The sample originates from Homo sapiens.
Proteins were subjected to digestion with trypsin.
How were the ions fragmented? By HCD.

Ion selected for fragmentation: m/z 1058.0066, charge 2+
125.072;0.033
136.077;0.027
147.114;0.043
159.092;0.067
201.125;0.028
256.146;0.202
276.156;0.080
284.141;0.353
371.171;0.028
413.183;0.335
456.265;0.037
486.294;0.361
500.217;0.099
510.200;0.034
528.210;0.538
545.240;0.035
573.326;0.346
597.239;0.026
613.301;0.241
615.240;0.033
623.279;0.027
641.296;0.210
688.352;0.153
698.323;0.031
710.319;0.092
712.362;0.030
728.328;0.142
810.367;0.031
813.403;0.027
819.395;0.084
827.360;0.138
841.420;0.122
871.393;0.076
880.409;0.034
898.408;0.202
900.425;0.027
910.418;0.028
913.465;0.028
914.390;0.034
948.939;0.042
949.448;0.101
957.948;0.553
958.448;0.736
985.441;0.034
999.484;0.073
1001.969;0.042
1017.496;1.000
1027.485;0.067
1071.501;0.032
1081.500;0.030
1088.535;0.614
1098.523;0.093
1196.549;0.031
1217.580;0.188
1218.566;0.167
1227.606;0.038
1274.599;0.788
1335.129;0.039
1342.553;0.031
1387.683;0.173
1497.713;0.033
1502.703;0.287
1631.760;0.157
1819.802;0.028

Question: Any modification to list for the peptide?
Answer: Yes. To report: deamidation on Q9.

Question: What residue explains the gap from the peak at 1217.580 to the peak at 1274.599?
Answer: A residue mass of 57.021, that of glycine (G), matches the observed gap of 57.019.

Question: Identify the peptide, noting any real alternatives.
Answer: LSPWEDLGQ(deam)APTMDSPLEK [secure]

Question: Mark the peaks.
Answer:
147.114  y1
159.092  imm. W
201.125  b2
256.146  PW-CO internal
276.156  y2
284.141  PW internal
371.171  SPW internal
413.183  PWE internal
486.294  y4
500.217  SPWE internal
528.210  PWED internal
573.326  y5
613.301  b5
641.296  PWEDL internal
688.352  y6
710.319  b6-H2O
728.328  b6
819.395  y7
841.420  b7
948.939  y17-H2O^2
957.948  y17^2
958.448  y17^2 isotope
999.484  y9-H2O
1017.496  y9
1027.485  b9
1071.501  y10-NH3
1088.535  y10
1098.523  b10
1217.580  y11
1274.599  y12
1387.683  y13
1502.703  y14
1631.760  y15

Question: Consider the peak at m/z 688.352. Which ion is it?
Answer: Ion y6 is the peak at m/z 688.352: the last 6 residues (DSPLEK), charge 1+.

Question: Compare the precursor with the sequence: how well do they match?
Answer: Using the theoretical m/z of 1058.0012, one obtains an error of +5.1 ppm.

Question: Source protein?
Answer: Phospholipid phosphatase-related protein type 2 (PLPPR2, Q96GM1), residues 298 to 316.